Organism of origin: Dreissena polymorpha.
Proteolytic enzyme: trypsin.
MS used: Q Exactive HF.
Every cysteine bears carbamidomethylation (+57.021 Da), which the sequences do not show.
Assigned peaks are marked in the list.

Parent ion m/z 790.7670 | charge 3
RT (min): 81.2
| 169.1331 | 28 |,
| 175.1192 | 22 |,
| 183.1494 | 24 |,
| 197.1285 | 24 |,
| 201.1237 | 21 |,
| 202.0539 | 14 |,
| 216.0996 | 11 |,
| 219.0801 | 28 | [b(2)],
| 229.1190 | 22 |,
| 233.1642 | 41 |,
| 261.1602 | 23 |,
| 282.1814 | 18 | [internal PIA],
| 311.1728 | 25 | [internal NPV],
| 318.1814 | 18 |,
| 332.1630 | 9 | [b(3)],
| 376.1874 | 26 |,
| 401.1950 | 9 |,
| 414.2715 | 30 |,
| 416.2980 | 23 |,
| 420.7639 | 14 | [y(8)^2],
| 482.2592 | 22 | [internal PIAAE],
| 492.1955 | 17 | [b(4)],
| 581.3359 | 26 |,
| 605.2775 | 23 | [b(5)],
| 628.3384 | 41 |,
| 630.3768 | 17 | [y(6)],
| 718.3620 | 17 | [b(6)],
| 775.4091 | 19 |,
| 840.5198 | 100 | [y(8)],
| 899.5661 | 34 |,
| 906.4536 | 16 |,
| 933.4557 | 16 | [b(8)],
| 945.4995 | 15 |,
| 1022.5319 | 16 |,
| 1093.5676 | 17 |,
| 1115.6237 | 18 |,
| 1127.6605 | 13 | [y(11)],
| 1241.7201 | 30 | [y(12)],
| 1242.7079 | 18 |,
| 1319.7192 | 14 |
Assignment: AM(+15.99)ICIITNPVNSTVPIAAEVLK (confidence 90%)
Modified residues: oxidation on M2
Theoretical neutral mass: 2369.2698 Da
Precursor mass error: +3.9 ppm
Intensity explained: 38%
Backbone bonds with an ion: 10 of 21
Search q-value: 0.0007
Taxon: Dreissena polymorpha